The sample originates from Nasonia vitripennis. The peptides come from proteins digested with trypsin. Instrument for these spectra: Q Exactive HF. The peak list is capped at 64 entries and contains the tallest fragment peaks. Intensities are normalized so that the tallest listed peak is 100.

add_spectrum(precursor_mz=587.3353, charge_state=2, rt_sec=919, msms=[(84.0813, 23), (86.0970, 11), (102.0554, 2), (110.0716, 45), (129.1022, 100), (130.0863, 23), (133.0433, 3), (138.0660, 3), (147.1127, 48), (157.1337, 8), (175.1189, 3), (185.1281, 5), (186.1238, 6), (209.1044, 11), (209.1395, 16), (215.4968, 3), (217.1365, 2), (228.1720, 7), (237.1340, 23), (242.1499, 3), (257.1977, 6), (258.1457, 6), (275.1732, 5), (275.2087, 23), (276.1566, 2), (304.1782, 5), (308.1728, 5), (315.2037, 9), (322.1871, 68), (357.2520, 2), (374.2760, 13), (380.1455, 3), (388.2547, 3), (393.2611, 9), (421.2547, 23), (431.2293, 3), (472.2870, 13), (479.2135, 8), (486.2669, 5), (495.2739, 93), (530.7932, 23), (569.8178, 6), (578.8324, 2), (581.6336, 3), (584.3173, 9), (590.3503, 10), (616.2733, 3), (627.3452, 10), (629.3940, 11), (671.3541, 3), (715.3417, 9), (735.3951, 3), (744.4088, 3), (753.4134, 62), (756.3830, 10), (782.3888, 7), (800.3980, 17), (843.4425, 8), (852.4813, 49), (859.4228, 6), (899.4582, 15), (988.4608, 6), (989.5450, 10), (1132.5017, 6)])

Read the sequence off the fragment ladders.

Neutral precursor mass: 1172.656 Da, from m/z 587.3353 at charge 2+.

y ladder from the C-terminus, baseline water + proton = 19.018:
y1 147.1127: +128.0949 = K
y2 275.2087: +128.0960 = K
y3 374.2760: +99.0673 = V
y5 590.3503: +216.0743 = maybe D + T, or E + S; order not shown
y6 753.4134: +163.0631 = Y
y7 852.4813: +99.0679 = V
y8 989.5450: +137.0637 = H
End of the y ladder to MH+: 184.12 = maybe A + L/I; order not shown

b ions read from the N-terminal end; the starting point is a proton (1.007):
b2 185.1281: +184.1208 = maybe A + L/I; order not shown
b3 322.1871: +137.0590 = H
b4 421.2547: +99.0676 = V
b5 584.3173: +163.0626 = Y
b6 671.3541: +87.0368 = S
b7 800.3980: +129.0439 = E
b8 899.4582: +99.0602 = V
Last b -> MH+ - H2O (whole peptide): 256.19 = a gap consistent with K + K

That gives [184.1208 Da]HVYSEVKK; these steps do not settle the rest.

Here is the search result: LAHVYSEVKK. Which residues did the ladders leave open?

184.1208 Da is LA, whose residues add up to 184.121.
Peptide mass: 1172.655 Da (calculated).

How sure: 99%
Peak annotations: 129.1022: y1-H2O | 495.2739: y8++ | 322.1871: b3 | 753.4134: y6 | 852.4813: y7 | 147.1127: y1 | 110.0716: Imm-H | 84.0813: Imm-K-NH3 | 275.2087: y2 | 130.0863: y1-NH3 | 530.7932: y9++ | 421.2547: b4 | 237.1340: internal-HV | 800.3980: b7 | 209.1395: internal-HV-CO | 899.4582: b8 | 374.2760: y3 | 209.1044: internal-AH | 86.0970: Imm-L/I | 989.5450: y8 | 590.3503: y5 | 584.3173: b5 | 393.2611: a4 | 157.1337: a2 | 479.2135: internal-VYSE | 782.3888: b7-H2O | 228.1720: internal-VK | 257.1977: y2-H2O | 304.1782: b3-H2O | 185.1281: b2 | 308.1728: internal-AHV | 486.2669: y8-H2O++ | 671.3541: b6 | 380.1455: internal-YSE | 357.2520: y3-NH3 | 102.0554: Imm-E